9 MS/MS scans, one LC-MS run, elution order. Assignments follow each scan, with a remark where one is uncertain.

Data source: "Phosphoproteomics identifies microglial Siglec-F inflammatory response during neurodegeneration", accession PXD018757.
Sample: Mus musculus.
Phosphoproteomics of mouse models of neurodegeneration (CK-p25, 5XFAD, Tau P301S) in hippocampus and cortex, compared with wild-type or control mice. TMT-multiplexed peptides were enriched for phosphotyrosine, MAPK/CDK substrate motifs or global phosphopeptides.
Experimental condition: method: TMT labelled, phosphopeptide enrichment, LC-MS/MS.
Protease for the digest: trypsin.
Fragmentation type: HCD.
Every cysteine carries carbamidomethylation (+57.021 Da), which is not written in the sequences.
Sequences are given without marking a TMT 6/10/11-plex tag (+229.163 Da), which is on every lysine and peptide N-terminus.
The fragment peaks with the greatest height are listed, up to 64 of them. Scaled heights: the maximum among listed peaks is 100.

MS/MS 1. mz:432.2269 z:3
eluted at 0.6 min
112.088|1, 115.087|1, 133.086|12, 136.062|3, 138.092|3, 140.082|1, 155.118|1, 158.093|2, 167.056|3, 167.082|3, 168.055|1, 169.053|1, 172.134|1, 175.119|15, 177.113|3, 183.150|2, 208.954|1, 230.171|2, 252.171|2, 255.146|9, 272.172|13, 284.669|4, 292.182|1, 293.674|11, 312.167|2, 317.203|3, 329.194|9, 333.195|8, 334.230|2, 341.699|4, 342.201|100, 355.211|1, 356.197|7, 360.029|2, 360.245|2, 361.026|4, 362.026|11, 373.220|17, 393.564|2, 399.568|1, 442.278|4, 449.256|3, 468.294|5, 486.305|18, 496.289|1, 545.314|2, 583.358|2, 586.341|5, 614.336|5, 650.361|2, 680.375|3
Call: SDIS[+79.9663]PLTPR
How sure: 99%
Also possible: none close
PTMs: phosphorylation on S4 | Monoisotopic mass: 1293.6533 Da | Share of listed intensity explained: 33% | Taxon: Mus musculus | Measured neutral mass: 1293.659 Da
Fragment matches: Imm-R-NH3 at 112.088 | y1-NH3 at 158.093 | y1 at 175.119 | tag ion at 230.171 | y2-NH3 at 255.146 | y2 at 272.172 | y5++ at 292.182 | b1 at 317.203 | y3-H2O at 355.211 | y3-NH3 at 356.197 | y3 at 373.220 | precursor-H3PO4+++ at 399.568 | y4-H2O at 468.294 | y4 at 486.305 | b3 at 545.314 | y5 at 583.358 | b4-H3PO4 at 614.336

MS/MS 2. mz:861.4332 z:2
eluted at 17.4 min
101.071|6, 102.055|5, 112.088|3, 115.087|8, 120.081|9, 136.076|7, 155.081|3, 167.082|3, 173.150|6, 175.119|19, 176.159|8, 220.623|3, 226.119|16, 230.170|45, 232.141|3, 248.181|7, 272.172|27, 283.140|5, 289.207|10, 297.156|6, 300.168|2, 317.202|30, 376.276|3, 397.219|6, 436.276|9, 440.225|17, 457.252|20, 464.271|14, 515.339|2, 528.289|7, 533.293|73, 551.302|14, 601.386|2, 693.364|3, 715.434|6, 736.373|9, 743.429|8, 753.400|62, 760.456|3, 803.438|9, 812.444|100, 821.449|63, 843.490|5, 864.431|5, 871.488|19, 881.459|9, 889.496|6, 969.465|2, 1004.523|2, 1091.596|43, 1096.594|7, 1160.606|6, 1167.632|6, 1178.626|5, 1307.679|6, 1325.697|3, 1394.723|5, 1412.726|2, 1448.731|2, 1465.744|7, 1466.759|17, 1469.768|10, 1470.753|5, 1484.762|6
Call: SFS[+79.9663]PLQPGAAPQGR
How sure: 99%
Also possible: none close
PTMs: phosphorylation on S3 | Monoisotopic mass: 1720.8501 Da | Share of listed intensity explained: 68% | Taxon: Mus musculus | Measured neutral mass: 1720.852 Da
Fragment matches: Imm-Q at 101.071 | Imm-R-NH3 at 112.088 | Imm-F at 120.081 | int(PG) at 155.081 | y1 at 175.119 | int(QP) at 226.119 | tag ion at 230.170 | y2 at 232.141 | int(QPG) at 283.140 | a1 at 289.207 | int(APQ) at 297.156 | b1 at 317.202 | a2 at 436.276 | y4-NH3 at 440.225 | y4 at 457.252 | b2 at 464.271 | y5 at 528.289 | b3-H3PO4 at 533.293 | y8-NH3 at 736.373 | b5-H3PO4 at 743.429 | y8 at 753.400 | precursor-H3PO4++ at 812.444 | y9-NH3 at 864.431 | b6-H3PO4 at 871.488 | y9 at 881.459 | b6 at 969.465 | y11 at 1091.596 | b9-H3PO4 at 1096.594 | b10-H3PO4 at 1167.632 | y13-H3PO4 at 1307.679

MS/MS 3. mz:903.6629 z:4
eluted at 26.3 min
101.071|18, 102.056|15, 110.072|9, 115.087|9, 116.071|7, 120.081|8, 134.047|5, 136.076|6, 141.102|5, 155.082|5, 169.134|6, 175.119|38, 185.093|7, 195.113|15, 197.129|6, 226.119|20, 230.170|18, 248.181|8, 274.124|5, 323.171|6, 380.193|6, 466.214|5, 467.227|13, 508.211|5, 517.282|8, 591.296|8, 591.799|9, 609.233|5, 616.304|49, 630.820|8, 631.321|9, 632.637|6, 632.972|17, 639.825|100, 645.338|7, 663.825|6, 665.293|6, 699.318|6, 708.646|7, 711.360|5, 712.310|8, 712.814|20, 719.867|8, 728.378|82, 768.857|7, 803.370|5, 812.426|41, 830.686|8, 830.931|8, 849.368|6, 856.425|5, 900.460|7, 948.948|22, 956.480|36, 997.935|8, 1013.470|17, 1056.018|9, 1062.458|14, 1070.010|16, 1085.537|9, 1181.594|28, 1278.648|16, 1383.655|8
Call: TGEQT[+79.9663]PPHEHICLS[+79.9663]DELPPQGSPVPTQDR
How sure: 90%
Also possible: none close
PTMs: phosphorylation on T5 and phosphorylation on S14 | Monoisotopic mass: 3610.6003 Da | Share of listed intensity explained: 69% | Taxon: Mus musculus | Measured neutral mass: 3610.622 Da
Fragment matches: Imm-Q at 101.071 | Imm-E at 102.056 | Imm-H at 110.072 | int(PV-CO) at 169.134 | y1 at 175.119 | int(SP) at 185.093 | int(PP) at 195.113 | int(PV) at 197.129 | int(PQ) at 226.119 | tag ion at 230.170 | int(IC) at 274.124 | int(PPQ) at 323.171 | int(EHI) at 380.193 | int(PPQGS) at 467.227 | b3 at 517.282 | y11++ at 591.296 | y11++ 13C at 591.799 | y5 at 616.304 | y12-H2O++ at 630.820 | y12-H2O++ 13C at 631.321 | y12++ at 639.825 | b4 at 645.338 | int(PPHEHI) at 711.360 | b10++ at 712.310 | b11-H3PO4++ at 719.867 | b5-H3PO4 at 728.378 | b11++ at 768.857 | y7 at 812.426 | b13-H3PO4++ at 856.425 | y9 at 956.480 | y11 at 1181.594 | y12 at 1278.648

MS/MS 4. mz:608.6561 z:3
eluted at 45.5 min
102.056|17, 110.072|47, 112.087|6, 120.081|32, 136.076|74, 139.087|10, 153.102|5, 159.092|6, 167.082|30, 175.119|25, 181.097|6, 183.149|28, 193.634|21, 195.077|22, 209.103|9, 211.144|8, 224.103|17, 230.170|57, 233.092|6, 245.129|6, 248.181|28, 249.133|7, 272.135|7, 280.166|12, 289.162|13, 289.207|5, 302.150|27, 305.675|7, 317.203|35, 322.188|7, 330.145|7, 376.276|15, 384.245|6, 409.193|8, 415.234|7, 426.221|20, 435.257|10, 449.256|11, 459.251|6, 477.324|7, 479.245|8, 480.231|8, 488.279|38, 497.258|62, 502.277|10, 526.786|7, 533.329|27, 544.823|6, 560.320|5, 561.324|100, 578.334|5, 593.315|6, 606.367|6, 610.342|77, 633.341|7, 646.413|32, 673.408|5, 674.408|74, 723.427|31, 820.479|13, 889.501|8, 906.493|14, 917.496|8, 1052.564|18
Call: SPFIYS[+79.9663]PIIAHNR
How sure: 99%
Also possible: none close
PTMs: phosphorylation on S6 | Monoisotopic mass: 1822.9334 Da | Share of listed intensity explained: 71% | Taxon: Mus musculus | Measured neutral mass: 1822.946 Da
Fragment matches: Imm-H at 110.072 | Imm-R-NH3 at 112.087 | Imm-F at 120.081 | Imm-Y at 136.076 | y1 at 175.119 | int(PI-CO) at 183.149 | int(AH) at 209.103 | int(PI) at 211.144 | tag ion at 230.170 | int(PF) at 245.129 | y4++ at 249.133 | y2-NH3 at 272.135 | y2 at 289.162 | a1 at 289.207 | y5++ at 305.675 | b1 at 317.203 | int(IAH) at 322.188 | y3-NH3 at 409.193 | y3 at 426.221 | y4-H2O at 479.245 | y4-NH3 at 480.231 | y4 at 497.258 | y9-H3PO4++ at 526.786 | a3 at 533.329 | b3 at 561.324 | y5-NH3 at 593.315 | y5 at 610.342 | a4 at 646.413 | b4 at 674.408 | y6 at 723.427 | y7 at 820.479 | y8-H3PO4 at 889.501 | b6-H3PO4 at 906.493 | y9-H3PO4 at 1052.564

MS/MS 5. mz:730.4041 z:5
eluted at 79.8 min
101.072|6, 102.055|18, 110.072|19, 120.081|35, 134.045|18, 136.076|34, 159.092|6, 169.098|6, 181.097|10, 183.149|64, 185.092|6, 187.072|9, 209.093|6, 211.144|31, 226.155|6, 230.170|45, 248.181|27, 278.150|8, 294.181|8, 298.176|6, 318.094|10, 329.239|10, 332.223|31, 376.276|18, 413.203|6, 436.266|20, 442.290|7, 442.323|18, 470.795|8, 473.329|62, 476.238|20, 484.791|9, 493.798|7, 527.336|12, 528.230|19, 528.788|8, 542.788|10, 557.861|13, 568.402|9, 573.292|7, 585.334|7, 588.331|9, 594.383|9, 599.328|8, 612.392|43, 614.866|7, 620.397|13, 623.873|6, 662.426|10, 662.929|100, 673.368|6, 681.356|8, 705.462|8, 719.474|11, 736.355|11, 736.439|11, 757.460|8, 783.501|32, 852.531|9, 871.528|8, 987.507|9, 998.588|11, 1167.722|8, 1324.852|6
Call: VIST[+79.9663]PPT[+79.9663]PIFPISDDIGAIPIKHFPK
How sure: 80%
Also possible: VIS[+79.9663]TPPT[+79.9663]PIFPISDDIGAIPIKHFPK (15%)
The peaks do not settle the modification site.
Taxon: Mus musculus | Measured neutral mass: 3646.984 Da
Fragment matches for the leading candidate: Imm-H at 110.072 | Imm-F at 120.081 | int(PI-CO) at 183.149 | int(PI) at 211.144 | tag ion at 230.170 | int(PIS) at 298.176 | int(SDD) at 318.094 | b1 at 329.239 | y1 at 376.276 | int(PISD) at 413.203 | y7+++ at 442.290 | b2 at 442.323 | y2 at 473.329 | int(PISDD) at 528.230 | y5++ at 557.861 | int(PIK) at 568.402 | b4-H3PO4 at 612.392 | y3 at 620.397 | y7++ at 662.929 | int(PIKH) at 705.462 | y8++ at 719.474 | y4 at 757.460 | y10++ at 783.501 | int(PIKHF) at 852.531 | b7-H3PO4 at 987.507 | y14++ at 998.588 | y7 at 1324.852

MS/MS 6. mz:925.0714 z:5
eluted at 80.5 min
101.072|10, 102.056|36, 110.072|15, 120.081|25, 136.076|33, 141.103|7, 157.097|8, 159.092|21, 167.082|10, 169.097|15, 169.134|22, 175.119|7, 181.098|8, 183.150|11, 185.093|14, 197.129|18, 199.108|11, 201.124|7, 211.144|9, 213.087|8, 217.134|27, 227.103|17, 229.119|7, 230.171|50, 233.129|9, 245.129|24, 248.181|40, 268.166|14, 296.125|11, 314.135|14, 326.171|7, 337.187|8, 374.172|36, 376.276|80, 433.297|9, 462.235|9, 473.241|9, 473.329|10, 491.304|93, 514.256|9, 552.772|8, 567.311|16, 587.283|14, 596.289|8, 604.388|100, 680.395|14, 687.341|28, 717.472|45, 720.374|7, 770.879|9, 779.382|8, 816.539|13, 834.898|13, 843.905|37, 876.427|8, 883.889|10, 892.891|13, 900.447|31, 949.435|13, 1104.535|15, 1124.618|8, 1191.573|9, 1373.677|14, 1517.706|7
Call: AEHICTYSLS[+79.9663]PSELPVASVEKDSPES[+79.9663]PFEVIIDK
How sure: 40%
Also possible: AEHICTYSLS[+79.9663]PSELPVASVEKDS[+79.9663]PESPFEVIIDK (40%); AEHICTYSLS[+79.9663]PSELPVAS[+79.9663]VEKDSPESPFEVIIDK (10%); other (10%)
The peaks do not settle the modification site.
Taxon: Mus musculus | Measured neutral mass: 4620.321 Da
Fragment matches for the leading candidate: Imm-E at 102.056 | Imm-H at 110.072 | Imm-F at 120.081 | Imm-Y at 136.076 | int(PS-CO) at 157.097 | int(PS-H2O) at 167.082 | int(PV-CO) at 169.134 | int(LP-CO) at 183.150 | int(PS) at 185.093 | int(PV) at 197.129 | int(PE-CO) at 199.108 | int(SL) at 201.124 | int(LP) at 211.144 | int(PF-CO) at 217.134 | int(PE) at 227.103 | int(VE) at 229.119 | tag ion at 230.171 | int(PF) at 245.129 | int(PVA) at 268.166 | int(PSE-H2O) at 296.125 | int(PSE) at 314.135 | int(PFE) at 374.172 | y1 at 376.276 | b6-H2O++ at 462.235 | int(PFEV) at 473.241 | y2 at 491.304 | b7++ at 552.772 | b3 at 567.311 | b8-H2O++ at 587.283 | b8++ at 596.289 | y3 at 604.388 | b4 at 680.395 | b10-H3PO4++ at 687.341 | y4 at 717.472 | b12-H3PO4++ at 779.382 | y5 at 816.539 | b13-H3PO4++ at 843.905 | b13-H2O++ at 883.889 | b13++ at 892.891 | b14-H3PO4++ at 900.447 | b14++ at 949.435 | b7 at 1104.535 | b8 at 1191.573 | b10-H3PO4 at 1373.677

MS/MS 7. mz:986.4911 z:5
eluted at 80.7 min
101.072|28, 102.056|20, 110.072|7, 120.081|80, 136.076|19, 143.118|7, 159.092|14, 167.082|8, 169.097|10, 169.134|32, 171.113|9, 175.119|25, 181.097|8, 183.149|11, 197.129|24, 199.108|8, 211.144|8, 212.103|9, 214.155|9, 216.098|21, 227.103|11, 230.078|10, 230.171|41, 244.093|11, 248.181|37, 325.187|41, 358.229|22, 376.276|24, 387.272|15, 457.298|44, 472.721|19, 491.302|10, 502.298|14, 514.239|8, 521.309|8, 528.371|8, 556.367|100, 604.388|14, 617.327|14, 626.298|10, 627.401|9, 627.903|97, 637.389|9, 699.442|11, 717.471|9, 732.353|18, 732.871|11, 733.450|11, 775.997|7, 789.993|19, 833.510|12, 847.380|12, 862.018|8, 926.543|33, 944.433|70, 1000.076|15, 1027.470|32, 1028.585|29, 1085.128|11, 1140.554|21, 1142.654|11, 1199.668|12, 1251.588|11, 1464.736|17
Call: QVVPPFKPNISGEFGLDNFDSQFTNEPVQLT[+79.9663]PDDDDIVR
How sure: 99%
Also possible: none close
PTMs: phosphorylation on T31 | Monoisotopic mass: 4927.3999 Da | Share of listed intensity explained: 81% | Taxon: Mus musculus | Measured neutral mass: 4927.419 Da
Fragment matches: Imm-Q at 101.072 | Imm-E at 102.056 | Imm-F at 120.081 | int(GL-CO) at 143.118 | int(VP-CO) at 169.134 | int(GL) at 171.113 | y1 at 175.119 | int(VP) at 197.129 | int(EP-CO) at 199.108 | int(PN) at 212.103 | int(SQ) at 216.098 | int(EP) at 227.103 | int(DN) at 230.078 | tag ion at 230.171 | int(NE) at 244.093 | int(PNI) at 325.187 | b1 at 358.229 | y3 at 387.272 | b2 at 457.298 | y8++ at 472.721 | y4 at 502.298 | y9-H3PO4++ at 514.239 | a3 at 528.371 | b3 at 556.367 | y5 at 617.327 | b7++ at 627.903 | int(PPFK) at 699.442 | y6 at 732.353 | y13-H3PO4++ at 732.871 | b9++ at 733.450 | b10++ at 789.993 | b11++ at 833.510 | y7 at 847.380 | b12++ at 862.018 | b13++ at 926.543 | y8 at 944.433 | b14++ at 1000.076 | y17++ at 1027.470 | b15++ at 1028.585 | b16++ at 1085.128 | y10-H3PO4 at 1140.554 | b18++ at 1199.668 | y13-H3PO4 at 1464.736

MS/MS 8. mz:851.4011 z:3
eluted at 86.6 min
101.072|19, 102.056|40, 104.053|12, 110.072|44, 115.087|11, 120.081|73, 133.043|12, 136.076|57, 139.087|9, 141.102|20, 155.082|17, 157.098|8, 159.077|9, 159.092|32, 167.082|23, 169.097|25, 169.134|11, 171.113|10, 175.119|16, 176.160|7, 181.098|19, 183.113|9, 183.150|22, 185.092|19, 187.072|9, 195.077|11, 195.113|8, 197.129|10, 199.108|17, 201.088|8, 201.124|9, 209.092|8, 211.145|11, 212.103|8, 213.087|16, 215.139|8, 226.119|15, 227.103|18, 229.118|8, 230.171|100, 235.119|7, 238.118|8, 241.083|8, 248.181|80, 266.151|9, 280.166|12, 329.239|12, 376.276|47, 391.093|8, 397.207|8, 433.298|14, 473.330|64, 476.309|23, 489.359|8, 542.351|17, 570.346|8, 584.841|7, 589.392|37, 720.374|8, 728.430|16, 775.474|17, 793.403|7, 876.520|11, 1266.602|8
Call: VFIWTCDDASGNMWS[+79.9663]PK
How sure: 99%
Also possible: none close
PTMs: phosphorylation on S15 | Monoisotopic mass: 2551.1683 Da | Share of listed intensity explained: 40% | Taxon: Mus musculus | Measured neutral mass: 2551.181 Da
Fragment matches: Imm-M at 104.053 | Imm-F at 120.081 | Imm-C(cam) at 133.043 | Imm-W at 159.092 | tag ion at 230.171 | b1 at 329.239 | y1 at 376.276 | int(CDD) at 391.093 | y2 at 473.330 | b2 at 476.309 | y3-H3PO4 at 542.351 | b3 at 589.392 | y4-H3PO4 at 728.430 | b4 at 775.474 | b5 at 876.520 | b8 at 1266.602

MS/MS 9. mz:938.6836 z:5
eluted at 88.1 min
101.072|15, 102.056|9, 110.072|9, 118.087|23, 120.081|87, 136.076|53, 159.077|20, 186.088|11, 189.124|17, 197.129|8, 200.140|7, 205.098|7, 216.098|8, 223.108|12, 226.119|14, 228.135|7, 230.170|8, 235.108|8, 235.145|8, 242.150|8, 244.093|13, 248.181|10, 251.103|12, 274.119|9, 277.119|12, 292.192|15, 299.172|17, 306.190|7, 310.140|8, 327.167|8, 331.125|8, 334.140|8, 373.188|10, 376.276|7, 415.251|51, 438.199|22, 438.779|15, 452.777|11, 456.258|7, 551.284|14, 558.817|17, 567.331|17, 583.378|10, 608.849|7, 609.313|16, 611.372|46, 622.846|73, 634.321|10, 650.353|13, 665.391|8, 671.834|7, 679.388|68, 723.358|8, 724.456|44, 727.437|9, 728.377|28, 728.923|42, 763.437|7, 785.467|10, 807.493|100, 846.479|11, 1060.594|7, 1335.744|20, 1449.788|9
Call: GQPVLT[+79.9663]PPDQLVIANIDQSDFEGFSYVNPQFVHPILQSAV
How sure: 60%
Also possible: other (40%)
Measured neutral mass: 4688.382 Da
Fragment matches: Imm-Q at 101.072 | Imm-E at 102.056 | Imm-H at 110.072 | y1 at 118.087 | Imm-F at 120.081 | Imm-Y at 136.076 | int(SA) at 159.077 | int(AN) at 186.088 | y2 at 189.124 | int(PV) at 197.129 | int(NI-CO) at 200.140 | int(GF) at 205.098 | int(QS) at 216.098 | int(SY-CO) at 223.108 | int(QP) at 226.119 | int(NI) at 228.135 | tag ion at 230.170 | int(FS) at 235.108 | int(QL) at 242.150 | int(DQ) at 244.093 | int(SY) at 251.103 | int(FE) at 277.119 | int(IAN) at 299.172 | int(PPD) at 310.140 | int(DQS) at 331.125 | int(FEG) at 334.140 | int(PQF) at 373.188 | b2 at 415.251 | int(PPDQ) at 438.199 | int(PPDQL) at 551.284 | a4 at 583.378 | int(PQFVH) at 609.313 | b4 at 611.372 | int(PPDQLV) at 650.353 | b5 at 724.456 | y7 at 727.437 | b6-H3PO4 at 807.493 | y8-H2O at 846.479 | y12 at 1335.744 | y13 at 1449.788